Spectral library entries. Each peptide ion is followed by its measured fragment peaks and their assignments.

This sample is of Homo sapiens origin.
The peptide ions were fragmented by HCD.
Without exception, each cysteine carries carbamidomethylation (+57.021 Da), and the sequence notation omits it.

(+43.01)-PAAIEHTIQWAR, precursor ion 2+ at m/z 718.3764
110.066 = 2, 110.073 = 17 (immonium H), 119.050 = 4
120.081 = 32, 120.088 = 2, 129.102 = 28
130.087 = 5, 136.076 = 38, 141.066 = 2 (b1)
141.103 = 3, 147.113 = 16, 157.134 = 5
158.093 = 4 (y1-NH3), 159.078 = 4, 159.092 = 4 (immonium W)
166.785 = 3, 167.082 = 6, 167.120 = 2
171.114 = 3, 173.128 = 5, 175.120 = 19 (y1)
181.098 = 6, 184.109 = 5 (a2), 185.165 = 3
186.088 = 3, 187.072 = 4, 187.145 = 6 (internal TI-CO)
193.013 = 4, 197.128 = 6 (internal TI-H2O), 199.108 = 4
201.124 = 3, 212.103 = 44 (b2), 215.140 = 22 (internal TI)
219.043 = 6, 226.119 = 4, 243.135 = 6 (internal IE)
246.157 = 6 (y2), 249.160 = 3, 255.147 = 4 (a3)
262.439 = 3, 267.110 = 4 (internal EH), 275.016 = 6
277.154 = 4, 280.006 = 3, 283.140 = 100 (b3)
292.043 = 9, 294.182 = 4, 296.150 = 14
299.171 = 6, 310.177 = 5, 324.146 = 19
346.179 = 9, 351.204 = 9, 368.231 = 19 (a4)
384.189 = 4, 396.225 = 7 (b4), 405.128 = 14
416.216 = 4, 423.259 = 4, 432.238 = 4 (y3)
433.123 = 7, 446.270 = 5, 447.239 = 4 (y7-H2O++)
455.226 = 6, 459.259 = 4, 473.233 = 13
496.198 = 4, 500.884 = 4, 504.158 = 4
513.955 = 5, 525.268 = 4 (b5), 554.295 = 8
560.292 = 13 (y4), 570.328 = 5, 577.308 = 5 (y9++)
612.834 = 19 (y10++), 613.326 = 6, 634.329 = 5 (a6)
662.328 = 6 (b6), 669.845 = 19, 673.379 = 18 (y5)
674.366 = 5, 700.866 = 6, 709.369 = 23 (prec-H2O++)
710.179 = 7, 730.399 = 7, 768.431 = 26
774.431 = 37 (y6), 838.120 = 6, 861.422 = 5
911.482 = 63 (y7), 996.289 = 5, 1002.535 = 9
1004.521 = 5 (b9), 1022.532 = 8 (y8-H2O), 1040.530 = 93 (y8)
1153.625 = 19 (y9), 1224.648 = 17 (y10)
P(correct): 99%